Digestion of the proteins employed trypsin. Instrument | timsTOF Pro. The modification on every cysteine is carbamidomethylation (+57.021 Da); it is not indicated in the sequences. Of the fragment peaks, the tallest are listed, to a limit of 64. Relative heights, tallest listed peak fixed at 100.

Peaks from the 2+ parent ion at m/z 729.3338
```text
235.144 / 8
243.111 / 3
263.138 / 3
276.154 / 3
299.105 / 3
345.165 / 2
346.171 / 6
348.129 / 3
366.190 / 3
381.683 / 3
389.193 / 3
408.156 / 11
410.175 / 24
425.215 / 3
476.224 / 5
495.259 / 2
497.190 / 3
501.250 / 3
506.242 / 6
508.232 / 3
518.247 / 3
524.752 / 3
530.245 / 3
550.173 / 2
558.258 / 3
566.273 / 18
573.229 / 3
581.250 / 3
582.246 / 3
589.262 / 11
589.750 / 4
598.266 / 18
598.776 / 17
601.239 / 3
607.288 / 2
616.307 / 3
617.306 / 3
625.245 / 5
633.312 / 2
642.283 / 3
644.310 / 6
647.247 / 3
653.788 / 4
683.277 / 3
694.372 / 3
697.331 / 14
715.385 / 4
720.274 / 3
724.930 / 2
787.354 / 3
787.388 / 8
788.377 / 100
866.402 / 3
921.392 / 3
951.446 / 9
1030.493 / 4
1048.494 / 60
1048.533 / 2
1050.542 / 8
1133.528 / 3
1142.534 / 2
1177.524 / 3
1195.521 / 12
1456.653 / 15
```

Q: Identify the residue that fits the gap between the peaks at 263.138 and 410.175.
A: For a gap of 147.037, the match is methionine (M) with oxidation, with residue mass 147.035.

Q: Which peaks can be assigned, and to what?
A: {"y2+": 276.154, "y4+": 506.242, "y6++": 346.171, "y7+": 788.377, "y8+": 951.446, "y8++": 476.224, "y9+": 1048.494, "y9++": 524.752, "y10+": 1195.521, "y10++": 598.266, "b2+": 263.138, "b3+": 410.175, "y9-H2O+": 1030.493, "y10-H2O+": 1177.524, "y10-H2O++": 589.262, "y10-NH3++": 589.750, "a2+": 235.144, "p-CH4SO++": 697.331, "internal-M(ox)PY": 408.156}

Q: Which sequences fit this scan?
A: YVM(ox)PYPGQTEEK
Match probability: 99%

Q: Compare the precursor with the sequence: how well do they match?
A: The m/z should be 729.3345 in theory, so the error is -0.9 ppm.

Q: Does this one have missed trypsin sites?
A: Missed cleavages: none.

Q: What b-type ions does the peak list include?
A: b2 and b3.